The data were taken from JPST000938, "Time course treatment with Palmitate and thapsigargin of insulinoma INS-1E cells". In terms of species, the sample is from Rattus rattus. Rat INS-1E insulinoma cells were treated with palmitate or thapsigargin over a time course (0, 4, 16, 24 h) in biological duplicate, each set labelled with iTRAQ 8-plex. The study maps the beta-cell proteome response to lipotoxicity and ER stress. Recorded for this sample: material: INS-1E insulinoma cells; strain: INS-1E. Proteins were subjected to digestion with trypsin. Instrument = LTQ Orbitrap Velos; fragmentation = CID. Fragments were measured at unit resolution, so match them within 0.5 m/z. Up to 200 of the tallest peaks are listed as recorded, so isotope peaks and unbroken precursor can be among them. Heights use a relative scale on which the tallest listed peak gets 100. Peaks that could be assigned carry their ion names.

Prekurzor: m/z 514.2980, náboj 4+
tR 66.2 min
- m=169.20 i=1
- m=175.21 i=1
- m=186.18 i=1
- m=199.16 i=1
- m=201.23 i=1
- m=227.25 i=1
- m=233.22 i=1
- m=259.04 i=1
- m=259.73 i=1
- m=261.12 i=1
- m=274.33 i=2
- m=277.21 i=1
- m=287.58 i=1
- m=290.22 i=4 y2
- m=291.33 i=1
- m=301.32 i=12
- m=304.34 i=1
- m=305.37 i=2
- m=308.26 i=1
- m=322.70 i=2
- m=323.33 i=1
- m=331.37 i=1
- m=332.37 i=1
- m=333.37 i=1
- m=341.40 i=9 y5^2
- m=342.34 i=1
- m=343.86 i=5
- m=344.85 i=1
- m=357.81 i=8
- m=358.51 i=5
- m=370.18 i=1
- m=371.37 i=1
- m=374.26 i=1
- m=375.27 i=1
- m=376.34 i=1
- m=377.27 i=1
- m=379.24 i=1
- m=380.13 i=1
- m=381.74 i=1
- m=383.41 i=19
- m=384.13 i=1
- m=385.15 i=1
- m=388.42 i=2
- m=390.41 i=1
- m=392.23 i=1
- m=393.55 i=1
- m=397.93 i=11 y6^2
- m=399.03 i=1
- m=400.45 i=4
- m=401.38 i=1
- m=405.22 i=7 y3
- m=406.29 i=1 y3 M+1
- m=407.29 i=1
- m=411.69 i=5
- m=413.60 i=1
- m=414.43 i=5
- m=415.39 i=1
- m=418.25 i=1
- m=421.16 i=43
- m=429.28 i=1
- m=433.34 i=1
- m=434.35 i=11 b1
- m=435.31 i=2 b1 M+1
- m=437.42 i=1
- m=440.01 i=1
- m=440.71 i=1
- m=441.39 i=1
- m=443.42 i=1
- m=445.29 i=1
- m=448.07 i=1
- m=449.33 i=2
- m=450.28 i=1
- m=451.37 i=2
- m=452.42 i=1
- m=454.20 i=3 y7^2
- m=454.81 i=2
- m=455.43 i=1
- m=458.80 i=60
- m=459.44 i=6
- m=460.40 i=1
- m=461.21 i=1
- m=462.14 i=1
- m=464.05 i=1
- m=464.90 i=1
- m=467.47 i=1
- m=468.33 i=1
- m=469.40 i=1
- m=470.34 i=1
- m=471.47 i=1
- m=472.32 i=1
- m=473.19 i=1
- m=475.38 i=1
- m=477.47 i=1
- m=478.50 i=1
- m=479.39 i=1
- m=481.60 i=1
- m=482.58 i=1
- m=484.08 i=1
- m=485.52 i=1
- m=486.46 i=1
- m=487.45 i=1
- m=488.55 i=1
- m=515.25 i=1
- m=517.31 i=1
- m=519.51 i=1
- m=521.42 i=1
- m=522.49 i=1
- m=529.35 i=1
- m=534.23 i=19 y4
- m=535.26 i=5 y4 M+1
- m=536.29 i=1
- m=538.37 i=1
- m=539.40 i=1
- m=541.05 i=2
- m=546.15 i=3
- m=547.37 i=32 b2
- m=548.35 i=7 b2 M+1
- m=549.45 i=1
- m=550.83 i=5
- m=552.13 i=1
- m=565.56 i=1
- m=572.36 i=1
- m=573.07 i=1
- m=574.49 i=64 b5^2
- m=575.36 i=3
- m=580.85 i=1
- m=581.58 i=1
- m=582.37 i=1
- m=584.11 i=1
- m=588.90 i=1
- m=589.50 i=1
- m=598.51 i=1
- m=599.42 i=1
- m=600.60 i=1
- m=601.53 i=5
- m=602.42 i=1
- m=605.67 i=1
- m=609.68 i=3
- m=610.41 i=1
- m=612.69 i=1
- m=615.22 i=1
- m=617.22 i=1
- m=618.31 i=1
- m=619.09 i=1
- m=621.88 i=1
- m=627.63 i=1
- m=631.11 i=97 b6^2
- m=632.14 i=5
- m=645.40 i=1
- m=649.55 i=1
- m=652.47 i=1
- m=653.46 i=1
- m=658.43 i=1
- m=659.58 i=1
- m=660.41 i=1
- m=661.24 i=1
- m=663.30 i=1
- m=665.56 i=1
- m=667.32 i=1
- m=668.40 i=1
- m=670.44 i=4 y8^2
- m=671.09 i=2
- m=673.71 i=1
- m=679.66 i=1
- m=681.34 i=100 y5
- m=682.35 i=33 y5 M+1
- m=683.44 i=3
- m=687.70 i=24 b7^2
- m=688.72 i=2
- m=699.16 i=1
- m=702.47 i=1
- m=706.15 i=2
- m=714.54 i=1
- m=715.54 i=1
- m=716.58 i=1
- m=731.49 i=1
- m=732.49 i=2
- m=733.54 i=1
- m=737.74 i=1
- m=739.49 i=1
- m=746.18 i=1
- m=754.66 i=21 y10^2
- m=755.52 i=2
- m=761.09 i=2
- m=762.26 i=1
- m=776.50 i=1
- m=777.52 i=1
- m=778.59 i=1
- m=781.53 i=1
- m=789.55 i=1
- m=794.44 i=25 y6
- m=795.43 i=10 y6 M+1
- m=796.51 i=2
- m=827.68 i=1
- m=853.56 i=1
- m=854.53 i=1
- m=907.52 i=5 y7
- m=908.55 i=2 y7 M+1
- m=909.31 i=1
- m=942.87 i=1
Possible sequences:
1. [iTRAQ8plex]-EIPAK[iTRAQ8plex]IIFEDDR (0.99)
Chemical formula: C79[13C]14H152N22[15N]2O27; Calculated monoisotopic mass: 2053.1669 Da; Mass error: -2.0 ppm; Share of listed intensity explained: 61%; Bonds covered: 9 of 11; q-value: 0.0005; Order not shown by the fragments: P3-A4, D11-R12